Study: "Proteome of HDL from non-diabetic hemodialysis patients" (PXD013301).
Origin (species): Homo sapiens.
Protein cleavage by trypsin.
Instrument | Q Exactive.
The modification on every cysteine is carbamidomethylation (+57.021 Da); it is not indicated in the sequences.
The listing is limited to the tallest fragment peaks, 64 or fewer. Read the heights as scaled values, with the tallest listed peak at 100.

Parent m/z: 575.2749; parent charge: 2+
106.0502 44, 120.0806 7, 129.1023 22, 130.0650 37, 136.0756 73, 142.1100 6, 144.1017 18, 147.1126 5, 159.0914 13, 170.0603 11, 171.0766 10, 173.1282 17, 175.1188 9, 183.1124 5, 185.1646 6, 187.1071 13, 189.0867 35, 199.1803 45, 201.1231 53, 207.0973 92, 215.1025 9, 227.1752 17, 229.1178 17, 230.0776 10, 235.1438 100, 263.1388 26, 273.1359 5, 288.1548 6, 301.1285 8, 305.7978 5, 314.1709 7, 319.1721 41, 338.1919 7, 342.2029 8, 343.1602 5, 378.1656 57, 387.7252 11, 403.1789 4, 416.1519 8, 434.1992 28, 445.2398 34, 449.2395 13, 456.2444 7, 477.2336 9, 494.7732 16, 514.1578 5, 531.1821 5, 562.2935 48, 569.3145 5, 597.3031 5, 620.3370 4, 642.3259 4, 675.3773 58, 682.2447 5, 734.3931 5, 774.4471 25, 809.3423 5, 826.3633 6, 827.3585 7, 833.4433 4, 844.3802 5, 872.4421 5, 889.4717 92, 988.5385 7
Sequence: LLDNWDSVTS
Probability: 99%
Modifications: none | Formula: C50H76N12O19 | Monoisotopic mass: 1148.5350 Da | Cleavages seen: 7 of 9 | Source protein: Apolipoprotein A-I (APOA1, P02647) | Position in protein: 70-79 | Residues the ladder does not order: D6-S7
Identified fragments:
106.0502 44 "y1", 120.0806 7 "none", 129.1023 22 "none", 130.0650 37 "none", 136.0756 73 "none", 142.1100 6 "none", 144.1017 18 "none", 147.1126 5 "none", 159.0914 13 "immonium W", 170.0603 11 "none", 171.0766 10 "none", 173.1282 17 "none", 175.1188 9 "none", 183.1124 5 "none", 185.1646 6 "none", 187.1071 13 "none", 189.0867 35 "y2-H2O", 199.1803 45 "a2", 201.1231 53 "none", 207.0973 92 "y2", 215.1025 9 "none", 227.1752 17 "b2", 229.1178 17 "none", 230.0776 10 "none", 235.1438 100 "none", 263.1388 26 "none", 273.1359 5 "none", 288.1548 6 "y3-H2O", 301.1285 8 "none", 305.7978 5 "none", 314.1709 7 "none", 319.1721 41 "none", 338.1919 7 "none", 342.2029 8 "b3", 343.1602 5 "int(LDN)", 378.1656 57 "none", 387.7252 11 "none", 403.1789 4 "int(DSVT)", 416.1519 8 "none", 434.1992 28 "none", 445.2398 34 "none", 449.2395 13 "none", 456.2444 7 "b4", 477.2336 9 "none", 494.7732 16 "none", 514.1578 5 "none", 531.1821 5 "int(DNWD)", 562.2935 48 "none", 569.3145 5 "none", 597.3031 5 "none", 620.3370 4 "none", 642.3259 4 "b5", 675.3773 58 "none", 682.2447 5 "none", 734.3931 5 "none", 774.4471 25 "none", 809.3423 5 "none", 826.3633 6 "b7-H2O", 827.3585 7 "b7-NH3", 833.4433 4 "none", 844.3802 5 "b7", 872.4421 5 "none", 889.4717 92 "none", 988.5385 7 "none"